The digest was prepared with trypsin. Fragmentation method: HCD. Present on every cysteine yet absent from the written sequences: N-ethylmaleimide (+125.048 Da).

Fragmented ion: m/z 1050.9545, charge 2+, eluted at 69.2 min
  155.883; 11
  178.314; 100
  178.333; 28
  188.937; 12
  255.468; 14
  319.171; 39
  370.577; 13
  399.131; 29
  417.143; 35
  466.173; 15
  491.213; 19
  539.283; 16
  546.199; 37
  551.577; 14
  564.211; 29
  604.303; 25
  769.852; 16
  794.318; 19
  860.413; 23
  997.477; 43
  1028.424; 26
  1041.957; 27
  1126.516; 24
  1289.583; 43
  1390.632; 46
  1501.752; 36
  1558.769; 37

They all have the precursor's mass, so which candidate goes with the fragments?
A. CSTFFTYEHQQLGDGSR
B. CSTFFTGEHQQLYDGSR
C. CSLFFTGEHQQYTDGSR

Final answer: A, CSTFFTYEHQQLGDGSR. Compare the matched b and y ions: 10 for A, 5 for B and 1 for C.

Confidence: high, 99%
Assigned peaks: 319.171 -> y3; 399.131 -> b3-18; 417.143 -> b3; 491.213 -> y5; 546.199 -> b4-18; 564.211 -> b4; 604.303 -> y6; 794.318 -> b6-18; 860.413 -> y8; 997.477 -> y9; 1041.957 -> parent-18^2+; 1126.516 -> y10; 1289.583 -> y11; 1390.632 -> y12